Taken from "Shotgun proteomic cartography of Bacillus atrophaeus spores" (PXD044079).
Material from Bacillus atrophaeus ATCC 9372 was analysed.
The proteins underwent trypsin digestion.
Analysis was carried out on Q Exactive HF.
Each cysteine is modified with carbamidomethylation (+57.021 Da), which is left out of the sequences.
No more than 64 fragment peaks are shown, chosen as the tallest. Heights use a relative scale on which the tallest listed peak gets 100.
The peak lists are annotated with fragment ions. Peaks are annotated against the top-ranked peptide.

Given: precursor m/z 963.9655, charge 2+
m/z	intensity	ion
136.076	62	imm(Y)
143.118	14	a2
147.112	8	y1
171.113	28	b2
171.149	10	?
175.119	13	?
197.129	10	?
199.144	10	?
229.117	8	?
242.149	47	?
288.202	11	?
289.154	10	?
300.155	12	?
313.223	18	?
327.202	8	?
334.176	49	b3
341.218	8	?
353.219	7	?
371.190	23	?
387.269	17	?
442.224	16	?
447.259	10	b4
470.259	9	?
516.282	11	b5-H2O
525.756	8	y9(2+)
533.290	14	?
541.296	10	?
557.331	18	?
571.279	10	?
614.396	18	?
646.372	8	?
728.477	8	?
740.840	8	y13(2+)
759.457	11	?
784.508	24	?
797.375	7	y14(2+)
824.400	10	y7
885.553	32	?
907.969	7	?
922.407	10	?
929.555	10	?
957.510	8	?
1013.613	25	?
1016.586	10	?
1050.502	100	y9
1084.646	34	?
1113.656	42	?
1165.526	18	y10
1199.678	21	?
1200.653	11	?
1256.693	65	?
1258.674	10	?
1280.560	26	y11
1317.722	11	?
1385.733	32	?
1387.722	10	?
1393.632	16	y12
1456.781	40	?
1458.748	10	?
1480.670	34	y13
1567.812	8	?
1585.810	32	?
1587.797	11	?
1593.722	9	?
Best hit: GLYLSIDDPEGMRDAFK - 99%
Share of listed intensity explained: 34%; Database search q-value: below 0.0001; Protein's organism: Bacillus atrophaeus; Measured neutral mass: 1925.916 Da
Probably co-isolated: VAAVEAEGDAQTGINIVLR, charge 2, m/z 963.52; its peaks: y1 175.119, b3 242.149, y2 288.202, b4 341.218, y3 387.269, b5 470.259, b6 541.296, y5 614.396, y8 885.553, y9 1013.613, y10 1084.646, y11 1199.678, y12 1256.693, y13 1385.733, y14 1456.781, y15 1585.810